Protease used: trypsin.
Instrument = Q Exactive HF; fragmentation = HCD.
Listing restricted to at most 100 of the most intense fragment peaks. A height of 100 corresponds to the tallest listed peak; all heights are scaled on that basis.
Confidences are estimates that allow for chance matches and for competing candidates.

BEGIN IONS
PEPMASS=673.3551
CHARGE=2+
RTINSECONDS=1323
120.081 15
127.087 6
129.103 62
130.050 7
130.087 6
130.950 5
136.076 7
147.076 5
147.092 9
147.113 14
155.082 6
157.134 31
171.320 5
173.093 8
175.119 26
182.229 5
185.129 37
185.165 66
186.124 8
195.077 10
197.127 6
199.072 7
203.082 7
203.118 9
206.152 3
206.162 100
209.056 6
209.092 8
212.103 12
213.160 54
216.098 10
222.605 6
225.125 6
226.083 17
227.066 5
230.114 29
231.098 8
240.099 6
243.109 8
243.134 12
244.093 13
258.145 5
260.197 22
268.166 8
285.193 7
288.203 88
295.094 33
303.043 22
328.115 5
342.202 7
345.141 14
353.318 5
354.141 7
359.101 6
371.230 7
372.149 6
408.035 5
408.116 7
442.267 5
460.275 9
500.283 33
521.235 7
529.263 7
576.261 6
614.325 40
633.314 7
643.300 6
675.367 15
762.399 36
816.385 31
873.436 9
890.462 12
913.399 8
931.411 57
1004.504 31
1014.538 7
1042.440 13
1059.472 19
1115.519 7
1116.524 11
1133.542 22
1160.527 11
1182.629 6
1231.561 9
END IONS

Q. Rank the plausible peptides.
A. VLENQSSQAELK 99%

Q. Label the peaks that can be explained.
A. {"129.103": "y1-H2O", "130.087": "y1-NH3", "147.113": "y1", "185.165": "a2", "213.160": "b2", "260.197": "y2", "342.202": "b3", "354.141": "internal ENQ-H2O", "371.230": "y3-H2O", "372.149": "internal ENQ", "442.267": "y4-H2O", "460.275": "y4", "675.367": "y6", "762.399": "y7", "873.436": "y8-NH3", "890.462": "y8", "1004.504": "y9", "1116.524": "y10-NH3", "1133.542": "y10"}

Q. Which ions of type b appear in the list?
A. b2 and b3.